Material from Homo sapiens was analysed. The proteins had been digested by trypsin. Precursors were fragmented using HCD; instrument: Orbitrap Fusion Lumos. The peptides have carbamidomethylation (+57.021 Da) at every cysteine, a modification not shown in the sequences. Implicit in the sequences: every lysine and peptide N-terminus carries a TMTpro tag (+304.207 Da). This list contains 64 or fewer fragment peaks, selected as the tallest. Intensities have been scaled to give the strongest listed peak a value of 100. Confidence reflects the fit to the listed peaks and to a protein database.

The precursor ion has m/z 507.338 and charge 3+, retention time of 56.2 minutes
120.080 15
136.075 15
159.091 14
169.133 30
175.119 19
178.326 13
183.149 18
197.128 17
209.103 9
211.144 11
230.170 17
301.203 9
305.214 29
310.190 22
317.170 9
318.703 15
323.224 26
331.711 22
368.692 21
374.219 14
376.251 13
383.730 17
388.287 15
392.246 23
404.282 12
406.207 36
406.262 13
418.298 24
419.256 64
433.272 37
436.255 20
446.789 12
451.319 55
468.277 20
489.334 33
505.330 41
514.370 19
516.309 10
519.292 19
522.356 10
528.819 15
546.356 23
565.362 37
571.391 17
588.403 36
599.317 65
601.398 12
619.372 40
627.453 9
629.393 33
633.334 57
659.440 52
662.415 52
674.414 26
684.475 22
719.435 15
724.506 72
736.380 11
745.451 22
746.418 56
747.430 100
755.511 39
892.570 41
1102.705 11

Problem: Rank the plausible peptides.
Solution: LAVAHPLLLLR, almost certain

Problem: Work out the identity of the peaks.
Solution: y(1) at 175.119, y(4) at 514.370, y(5) at 627.453, y(6) at 724.506, y(10) at 1102.705, b(1) at 418.298, b(2) at 489.334, b(3) at 588.403, b(4) at 659.440, cleaved tag at 305.214

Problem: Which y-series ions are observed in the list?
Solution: y1, y4, y5, y6 and y10.